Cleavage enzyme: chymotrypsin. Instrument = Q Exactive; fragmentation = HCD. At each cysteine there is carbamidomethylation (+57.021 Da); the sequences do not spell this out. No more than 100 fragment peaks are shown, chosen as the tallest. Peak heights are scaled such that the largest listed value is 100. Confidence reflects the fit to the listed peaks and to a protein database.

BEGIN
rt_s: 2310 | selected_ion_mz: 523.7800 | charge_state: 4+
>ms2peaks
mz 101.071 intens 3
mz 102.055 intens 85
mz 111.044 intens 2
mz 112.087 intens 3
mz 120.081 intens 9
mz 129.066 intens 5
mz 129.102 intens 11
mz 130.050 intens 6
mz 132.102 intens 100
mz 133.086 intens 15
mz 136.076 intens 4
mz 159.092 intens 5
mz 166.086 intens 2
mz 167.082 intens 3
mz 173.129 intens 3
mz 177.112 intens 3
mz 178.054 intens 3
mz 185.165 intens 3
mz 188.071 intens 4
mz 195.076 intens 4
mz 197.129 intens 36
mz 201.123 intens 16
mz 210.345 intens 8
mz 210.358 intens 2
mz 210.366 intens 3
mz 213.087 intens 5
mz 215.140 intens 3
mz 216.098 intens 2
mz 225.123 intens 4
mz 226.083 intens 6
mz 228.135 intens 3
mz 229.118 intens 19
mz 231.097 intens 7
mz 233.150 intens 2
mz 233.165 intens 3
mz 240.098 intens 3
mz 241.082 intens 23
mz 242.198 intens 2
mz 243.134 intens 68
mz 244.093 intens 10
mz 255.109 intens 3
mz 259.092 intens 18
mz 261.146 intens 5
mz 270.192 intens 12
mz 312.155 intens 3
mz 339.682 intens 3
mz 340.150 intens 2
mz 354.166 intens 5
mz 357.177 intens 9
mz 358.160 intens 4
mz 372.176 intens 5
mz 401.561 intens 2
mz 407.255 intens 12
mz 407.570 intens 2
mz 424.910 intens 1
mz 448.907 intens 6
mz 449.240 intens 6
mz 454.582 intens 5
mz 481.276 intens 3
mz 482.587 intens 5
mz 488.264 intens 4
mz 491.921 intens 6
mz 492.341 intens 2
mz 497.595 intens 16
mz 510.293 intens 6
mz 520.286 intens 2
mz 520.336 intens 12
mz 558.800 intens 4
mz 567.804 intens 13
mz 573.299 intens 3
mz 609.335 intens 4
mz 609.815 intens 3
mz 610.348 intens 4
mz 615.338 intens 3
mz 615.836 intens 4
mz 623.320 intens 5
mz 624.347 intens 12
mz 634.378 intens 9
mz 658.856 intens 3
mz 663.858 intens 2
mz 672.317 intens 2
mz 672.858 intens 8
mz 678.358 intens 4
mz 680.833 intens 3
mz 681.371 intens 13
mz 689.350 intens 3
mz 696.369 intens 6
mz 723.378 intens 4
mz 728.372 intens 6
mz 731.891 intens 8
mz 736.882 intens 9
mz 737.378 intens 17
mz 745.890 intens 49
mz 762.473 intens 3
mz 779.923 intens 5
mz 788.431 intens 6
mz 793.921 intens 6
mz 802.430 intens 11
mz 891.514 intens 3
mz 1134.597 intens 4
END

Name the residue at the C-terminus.
That is leucine or isoleucine (L/I).

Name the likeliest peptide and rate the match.
#1 RLHLNKEQDLNEIVEEL (99%)

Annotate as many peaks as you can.
y1	132.102
y2	261.146
b2	270.192
b3	407.255
b4	520.336
b5	634.378
b6	762.473
b7	891.514
b8 2+	510.293
b9	1134.597
b9 2+	567.804
b10 2+	624.347
b11 2+	681.371
b11 3+	454.582
b12 2+	745.890
b12 3+	497.595
b13 2+	802.430
y2-H2O	243.134
y3-H2O	372.176
b9-H2O 2+	558.800
b10-H2O 2+	615.338
b10-NH3 2+	615.836
b11-NH3 2+	672.858
b12-H2O 2+	736.882
b12-NH3 2+	737.378
b13-NH3 2+	793.921
a2	242.198
a4	492.341
DL-CO internal	201.123
QD-CO internal	216.098
LN internal	228.135
DL internal	229.118
EE-CO internal	231.097
EE-H2O internal	241.082
QD internal	244.093
EE internal	259.092
VEE-H2O internal	340.150
QDL internal	357.177
VEE internal	358.160
imm. Q	101.071
imm. E	102.055
imm. R-NH3	112.087

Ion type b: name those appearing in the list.
b2, b3, b4, b5, b6, b7, b8, b9, b10, b11, b12 and b13.

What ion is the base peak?
The identity of the m/z 132.102 peak is y1: the last residue (L), charge 1+.